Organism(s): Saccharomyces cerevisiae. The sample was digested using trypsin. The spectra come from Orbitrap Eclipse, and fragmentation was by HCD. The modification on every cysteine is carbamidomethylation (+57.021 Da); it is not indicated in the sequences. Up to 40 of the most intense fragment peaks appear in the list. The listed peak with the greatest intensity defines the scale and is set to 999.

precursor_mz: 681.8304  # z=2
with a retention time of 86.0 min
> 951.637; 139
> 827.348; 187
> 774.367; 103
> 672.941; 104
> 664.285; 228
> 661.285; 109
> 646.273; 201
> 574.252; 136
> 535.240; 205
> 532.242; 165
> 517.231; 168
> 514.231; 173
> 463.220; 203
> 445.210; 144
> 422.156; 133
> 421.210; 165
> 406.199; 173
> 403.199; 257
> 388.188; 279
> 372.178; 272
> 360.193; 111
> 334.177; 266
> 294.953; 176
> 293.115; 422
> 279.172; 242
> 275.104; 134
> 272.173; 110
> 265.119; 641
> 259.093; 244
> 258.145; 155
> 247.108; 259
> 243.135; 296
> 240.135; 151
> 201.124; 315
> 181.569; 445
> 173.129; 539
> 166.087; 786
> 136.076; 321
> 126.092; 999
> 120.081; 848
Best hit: EYLEEYK[Acetyl]SLF - very high, 99%
Modified residues: acetylation on K7
Mass error: +5.2 ppm
Explained intensity: 82%
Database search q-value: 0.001
Protein match: Large ribosomal subunit protein uL10 (RPP0, P05317)
Protein's organism: Saccharomyces cerevisiae
Precursor neutral mass: 1361.646 Da
Termini: one end was not made by the enzyme
Peaks accounted for:
> 951.637; 139 [unassigned]
> 827.348; 187 [b6]
> 774.367; 103 [unassigned]
> 672.941; 104 [unassigned]
> 664.285; 228 [b5]
> 661.285; 109 [unassigned]
> 646.273; 201 [b5-H2O]
> 574.252; 136 [unassigned]
> 535.240; 205 [b4]
> 532.242; 165 [unassigned]
> 517.231; 168 [b4-H2O]
> 514.231; 173 [unassigned]
> 463.220; 203 [int(EYK[Acetyl])]
> 445.210; 144 [int(EYK[Acetyl]-H2O)]
> 422.156; 133 [int(EEY)]
> 421.210; 165 [int(YK[Acetyl]S)]
> 406.199; 173 [b3]
> 403.199; 257 [int(YK[Acetyl]S-H2O)]
> 388.188; 279 [b3-H2O]
> 372.178; 272 [int(LEE)]
> 360.193; 111 [unassigned]
> 334.177; 266 [int(YK[Acetyl])]
> 294.953; 176 [unassigned]
> 293.115; 422 [b2]
> 279.172; 242 [y2]
> 275.104; 134 [b2-H2O]
> 272.173; 110 [unassigned]
> 265.119; 641 [a2]
> 259.093; 244 [int(EE)]
> 258.145; 155 [int(K[Acetyl]S)]
> 247.108; 259 [unassigned]
> 243.135; 296 [int(LE)]
> 240.135; 151 [int(K[Acetyl]S-H2O)]
> 201.124; 315 [int(SL)]
> 181.569; 445 [unassigned]
> 173.129; 539 [int(SL-CO)]
> 166.087; 786 [y1]
> 136.076; 321 [Y immonium]
> 126.092; 999 [K(ac)-NH3 immonium]
> 120.081; 848 [F immonium]